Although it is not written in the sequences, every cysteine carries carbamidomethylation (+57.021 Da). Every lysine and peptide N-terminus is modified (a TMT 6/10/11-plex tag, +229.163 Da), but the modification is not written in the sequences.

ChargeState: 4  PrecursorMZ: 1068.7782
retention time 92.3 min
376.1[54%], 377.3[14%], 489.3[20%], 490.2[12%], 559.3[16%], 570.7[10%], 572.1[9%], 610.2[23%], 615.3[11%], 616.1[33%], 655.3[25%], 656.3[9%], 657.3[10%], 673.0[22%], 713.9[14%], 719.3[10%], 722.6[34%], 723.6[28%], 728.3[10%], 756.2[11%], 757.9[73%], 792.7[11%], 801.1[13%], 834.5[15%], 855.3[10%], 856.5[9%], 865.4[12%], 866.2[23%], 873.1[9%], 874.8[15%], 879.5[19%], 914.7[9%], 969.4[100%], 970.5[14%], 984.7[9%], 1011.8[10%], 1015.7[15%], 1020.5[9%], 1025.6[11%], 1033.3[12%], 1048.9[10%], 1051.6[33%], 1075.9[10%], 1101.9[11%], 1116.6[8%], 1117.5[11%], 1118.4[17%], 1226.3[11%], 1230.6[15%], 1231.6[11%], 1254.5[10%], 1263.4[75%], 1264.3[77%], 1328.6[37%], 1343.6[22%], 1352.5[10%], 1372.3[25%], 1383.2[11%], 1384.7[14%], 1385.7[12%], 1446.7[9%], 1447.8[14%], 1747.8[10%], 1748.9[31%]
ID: QGLEAMEEILTSSEPLDPAEVGDLFYDCVDTEIK, 0.90
PTMs: only the fixed ones; Theoretical neutral mass: 4271.0795 Da; Intensity explained: 22%; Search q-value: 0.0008; Observed mass: 4271.084 Da; Order not shown by the fragments: Q1-E4, M6-E8, T11-E14, P15-V29, D30-E32
Ion assignments:
376.1[54%] [y1], 377.3[14%] [y1 isotope], 489.3[20%] [y2], 490.2[12%] [unknown], 559.3[16%] [unknown], 570.7[10%] [unknown], 572.1[9%] [unknown], 610.2[23%] [unknown], 615.3[11%] [unknown], 616.1[33%] [unknown], 655.3[25%] [unknown], 656.3[9%] [unknown], 657.3[10%] [b4], 673.0[22%] [unknown], 713.9[14%] [unknown], 719.3[10%] [unknown], 722.6[34%] [unknown], 723.6[28%] [unknown], 728.3[10%] [b5], 756.2[11%] [unknown], 757.9[73%] [unknown], 792.7[11%] [unknown], 801.1[13%] [unknown], 834.5[15%] [y5], 855.3[10%] [unknown], 856.5[9%] [unknown], 865.4[12%] [unknown], 866.2[23%] [unknown], 873.1[9%] [unknown], 874.8[15%] [unknown], 879.5[19%] [unknown], 914.7[9%] [unknown], 969.4[100%] [unknown], 970.5[14%] [unknown], 984.7[9%] [unknown], 1011.8[10%] [unknown], 1015.7[15%] [unknown], 1020.5[9%] [unknown], 1025.6[11%] [unknown], 1033.3[12%] [unknown], 1048.9[10%] [unknown], 1051.6[33%] [unknown], 1075.9[10%] [unknown], 1101.9[11%] [unknown], 1116.6[8%] [unknown], 1117.5[11%] [b8], 1118.4[17%] [unknown], 1226.3[11%] [b21-H2O++], 1230.6[15%] [b9], 1231.6[11%] [b9 isotope], 1254.5[10%] [unknown], 1263.4[75%] [y20++ or b22++], 1264.3[77%] [unknown], 1328.6[37%] [unknown], 1343.6[22%] [b10], 1352.5[10%] [unknown], 1372.3[25%] [unknown], 1383.2[11%] [unknown], 1384.7[14%] [unknown], 1385.7[12%] [unknown], 1446.7[9%] [unknown], 1447.8[14%] [unknown], 1747.8[10%] [b14], 1748.9[31%] [unknown]

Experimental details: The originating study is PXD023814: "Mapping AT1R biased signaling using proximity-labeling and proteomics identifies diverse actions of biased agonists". The origin of the sample is Homo sapiens. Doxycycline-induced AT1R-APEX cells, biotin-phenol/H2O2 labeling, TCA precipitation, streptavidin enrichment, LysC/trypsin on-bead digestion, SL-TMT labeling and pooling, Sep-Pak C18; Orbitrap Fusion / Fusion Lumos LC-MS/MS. Conditions of this sample: material: cells (streptavidin-enriched proximity-labeled proteins); genotype: doxycycline-inducible AT1R-APEX overexpression; extract: biotin-streptavidin enrichment; method: TMT multiplexed labeling, Orbitrap. Peptides were generated by digestion with trypsin. The peptide ions were fragmented by CID. Fragment masses are of low resolution, good to about 0.5 m/z.